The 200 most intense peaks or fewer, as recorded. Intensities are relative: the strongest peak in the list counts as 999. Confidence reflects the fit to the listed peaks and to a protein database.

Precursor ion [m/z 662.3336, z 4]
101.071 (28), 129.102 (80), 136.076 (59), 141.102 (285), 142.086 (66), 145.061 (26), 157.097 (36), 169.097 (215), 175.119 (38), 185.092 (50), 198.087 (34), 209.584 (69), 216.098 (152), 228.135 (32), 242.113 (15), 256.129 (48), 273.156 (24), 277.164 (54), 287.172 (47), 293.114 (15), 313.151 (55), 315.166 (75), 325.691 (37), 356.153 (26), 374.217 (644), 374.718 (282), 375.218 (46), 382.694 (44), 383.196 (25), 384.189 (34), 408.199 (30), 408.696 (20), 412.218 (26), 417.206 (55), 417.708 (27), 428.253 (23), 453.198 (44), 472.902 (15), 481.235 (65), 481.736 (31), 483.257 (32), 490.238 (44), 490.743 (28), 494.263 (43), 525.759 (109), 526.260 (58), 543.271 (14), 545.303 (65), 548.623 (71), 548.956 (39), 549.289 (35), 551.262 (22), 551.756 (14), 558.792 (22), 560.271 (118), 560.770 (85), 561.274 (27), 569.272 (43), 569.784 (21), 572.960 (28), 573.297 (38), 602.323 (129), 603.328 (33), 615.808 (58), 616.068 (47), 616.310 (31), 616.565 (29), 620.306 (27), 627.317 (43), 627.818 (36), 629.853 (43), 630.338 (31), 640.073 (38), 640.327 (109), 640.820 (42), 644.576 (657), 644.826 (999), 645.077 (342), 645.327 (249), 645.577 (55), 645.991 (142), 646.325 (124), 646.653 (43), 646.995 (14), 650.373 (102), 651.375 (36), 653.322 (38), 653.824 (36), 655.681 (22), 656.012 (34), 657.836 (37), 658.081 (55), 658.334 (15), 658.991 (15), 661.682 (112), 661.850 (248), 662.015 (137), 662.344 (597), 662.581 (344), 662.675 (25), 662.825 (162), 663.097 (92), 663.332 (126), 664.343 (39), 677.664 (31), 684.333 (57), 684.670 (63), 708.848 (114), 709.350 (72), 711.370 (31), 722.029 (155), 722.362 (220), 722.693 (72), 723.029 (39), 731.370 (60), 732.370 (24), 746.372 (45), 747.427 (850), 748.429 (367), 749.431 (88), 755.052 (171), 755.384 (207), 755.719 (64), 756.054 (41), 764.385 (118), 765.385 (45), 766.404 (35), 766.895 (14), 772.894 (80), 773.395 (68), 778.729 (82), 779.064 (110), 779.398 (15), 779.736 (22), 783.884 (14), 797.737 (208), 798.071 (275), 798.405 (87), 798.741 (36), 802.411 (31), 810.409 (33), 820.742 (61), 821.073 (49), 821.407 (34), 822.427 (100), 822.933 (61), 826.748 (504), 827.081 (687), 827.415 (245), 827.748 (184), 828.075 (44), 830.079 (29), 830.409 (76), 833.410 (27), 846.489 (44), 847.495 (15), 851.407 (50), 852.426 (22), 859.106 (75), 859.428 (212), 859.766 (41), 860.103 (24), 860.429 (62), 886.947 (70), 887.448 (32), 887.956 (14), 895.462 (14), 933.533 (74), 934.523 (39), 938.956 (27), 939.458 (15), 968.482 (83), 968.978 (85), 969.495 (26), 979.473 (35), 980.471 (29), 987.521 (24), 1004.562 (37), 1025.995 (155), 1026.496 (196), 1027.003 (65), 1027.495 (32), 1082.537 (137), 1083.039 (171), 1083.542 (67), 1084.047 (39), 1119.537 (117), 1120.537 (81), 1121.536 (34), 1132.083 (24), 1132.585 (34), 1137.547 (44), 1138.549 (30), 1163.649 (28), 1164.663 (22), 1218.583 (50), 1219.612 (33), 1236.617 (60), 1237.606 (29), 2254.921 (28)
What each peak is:
imm Y: 136.08
a2: 141.10
b2: 169.10
y1: 175.12
internal SGA-H2O: 198.09
internal SGA: 216.10
a3: 228.14
internal PSG: 242.11
b3: 256.13
y5²⁺: 273.16
b4: 313.15
internal EKG: 315.17
b5: 384.19
internal PSGAV: 412.22
y13³⁺: 472.90
b6: 483.26
y10²⁺: 494.26
y5: 545.30
y15³⁺: 548.62
y15³⁺+i: 548.96
y15³⁺+2i: 549.29
y11²⁺: 558.79
y6: 602.32
y6+i: 603.33
y12²⁺: 627.32
y12²⁺+i: 627.82
y24⁴⁺: 644.58
y24⁴⁺+i: 644.83
y24⁴⁺+2i: 645.08
y24⁴⁺+3i: 645.33
y17³⁺: 645.99
y17³⁺+i: 646.33
parent-H2O⁴⁺: 657.84
parent-NH3⁴⁺: 658.08
parent-NH3⁴⁺+i: 658.33
y18³⁺: 684.33
y18³⁺+i: 684.67
y13²⁺: 708.85
y13²⁺+i: 709.35
b8: 711.37
y19³⁺: 722.03
y19³⁺+i: 722.36
y19³⁺+2i: 722.69
y19³⁺+3i: 723.03
y7: 731.37
y7+i: 732.37
y20³⁺: 755.05
y20³⁺+i: 755.38
y20³⁺+2i: 755.72
y20³⁺+3i: 756.05
y14-NH3²⁺: 764.39
y14²⁺: 772.89
y14²⁺+i: 773.40
y21³⁺: 778.73
y21³⁺+i: 779.06
y21³⁺+2i: 779.40
y21³⁺+3i: 779.74
y22³⁺: 797.74
y22³⁺+i: 798.07
y22³⁺+2i: 798.41
y22³⁺+3i: 798.74
y8: 802.41
y15²⁺: 822.43
y15²⁺+i: 822.93
y23³⁺: 826.75
y23³⁺+i: 827.08
y23³⁺+2i: 827.42
y23³⁺+3i: 827.75
b15²⁺: 830.41
y24³⁺: 859.11
y9: 859.43
y9+i: 860.43
y16²⁺: 886.95
y16²⁺+i: 887.45
y16²⁺+2i: 887.96
y17²⁺: 968.48
y17²⁺+i: 968.98
y10: 987.52
y18²⁺: 1026.00
y18²⁺+i: 1026.50
y18²⁺+2i: 1027.00
y19²⁺: 1082.54
y19²⁺+i: 1083.04
y19²⁺+2i: 1083.54
y19²⁺+3i: 1084.05
y20²⁺: 1132.08
y20²⁺+i: 1132.59
b24²⁺: 1236.62
Peptide candidates:
1. APSGAVLDYEVKYHEKGAEGPSSVR | 0.99
Mods: none
Elemental formula: C116H180N32O39
Theoretical neutral mass: 2645.3085 Da
Cleavages seen: 21 of 24
Source protein: Ephrin type-B receptor 4 (EPHB4, P54760)
Location: 459-483
Taxon: Homo sapiens
Probably mixed in: PPEEPLTSQASVPPHQLR [z=3] - b4 453.20, y5 650.37, b6 663.33, y6 747.43, y8 933.53, b9 979.47, y9 1004.56, b11 1137.55

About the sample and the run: Sample source (organism): Homo sapiens. Conditions of this sample: material: cultured breast cancer cells. Digestion enzyme: trypsin. Peptide fragmentation: HCD.